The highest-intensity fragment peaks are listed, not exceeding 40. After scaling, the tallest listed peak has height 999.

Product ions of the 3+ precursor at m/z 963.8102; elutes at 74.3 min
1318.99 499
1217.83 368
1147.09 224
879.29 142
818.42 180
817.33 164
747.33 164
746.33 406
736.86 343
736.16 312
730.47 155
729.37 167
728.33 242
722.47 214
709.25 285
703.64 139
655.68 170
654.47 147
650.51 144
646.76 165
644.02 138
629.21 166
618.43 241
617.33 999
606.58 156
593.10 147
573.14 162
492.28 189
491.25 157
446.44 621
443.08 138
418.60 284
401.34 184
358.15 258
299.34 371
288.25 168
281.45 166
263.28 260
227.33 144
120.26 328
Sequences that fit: {"GETHQGVGLFPSNFVTADLTAEPEMIK via the M+1 peak": "favoured, 80%", "GETHQGVGLFPSN[+0.9840]FVTADLTAEPEMIK": "outside chance, 5%"}
Source protein: Signal transducing adapter molecule 1 (Stam, P70297)
Species: Mus musculus
Measured neutral mass: 2888.409 Da (M+1 peak)
Labelled peaks, taking the likeliest candidate: 120.26 imm F, 288.25 b3, 617.33 y5, 618.43 y5 M+1, 709.25 b7 or y13^2, 736.16 b14^2, 746.33 y6, 747.33 y6 M+1, 817.33 y7, 879.29 b9, 1217.83 y11, 1318.99 y12

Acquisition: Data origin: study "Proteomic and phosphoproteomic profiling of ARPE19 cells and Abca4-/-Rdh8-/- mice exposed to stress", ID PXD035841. The study covers Homo sapiens and Mus musculus. Sample conditions: genotype: Abca4-/-Rdh8-/- double knockout; material: retina. The peptides result from digestion with trypsin. Spectra were recorded on Orbitrap Fusion Lumos using HCD fragmentation. Fragment m/z values are accurate only to about 0.5.